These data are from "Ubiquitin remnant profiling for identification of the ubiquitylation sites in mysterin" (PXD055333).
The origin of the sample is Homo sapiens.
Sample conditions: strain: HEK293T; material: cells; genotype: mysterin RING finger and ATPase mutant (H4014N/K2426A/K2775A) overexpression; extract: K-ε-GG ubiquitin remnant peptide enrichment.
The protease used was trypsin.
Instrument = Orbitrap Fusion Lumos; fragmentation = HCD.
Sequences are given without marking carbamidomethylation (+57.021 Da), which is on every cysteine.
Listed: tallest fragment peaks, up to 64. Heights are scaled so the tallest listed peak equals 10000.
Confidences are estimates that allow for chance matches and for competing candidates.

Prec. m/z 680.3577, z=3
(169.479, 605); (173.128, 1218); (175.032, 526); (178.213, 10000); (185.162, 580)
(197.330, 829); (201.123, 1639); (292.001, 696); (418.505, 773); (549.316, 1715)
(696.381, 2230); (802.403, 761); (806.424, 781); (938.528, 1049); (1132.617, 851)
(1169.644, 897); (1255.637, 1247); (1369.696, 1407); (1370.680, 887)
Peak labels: 549.316 y5; 696.381 y6; 938.528 y7; 1255.637 y10; 1369.696 y11; 201.123 b2; 173.128 a2
Peptide: VTLDLQNSTEK(+114.04)FGGFLR
How sure: fairly confident
Mods: a diglycine remnant of ubiquitin on K11
Formula: C90H143N25O29
Monoisotopic mass: 2038.0484 Da
Error: +1.4 ppm
Bond coverage: 6 of 16
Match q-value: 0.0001
Neutral mass: 2038.051 Da
Residues whose order the peaks leave open: V1-T2, L3-Q6, S8-E10, G13-R17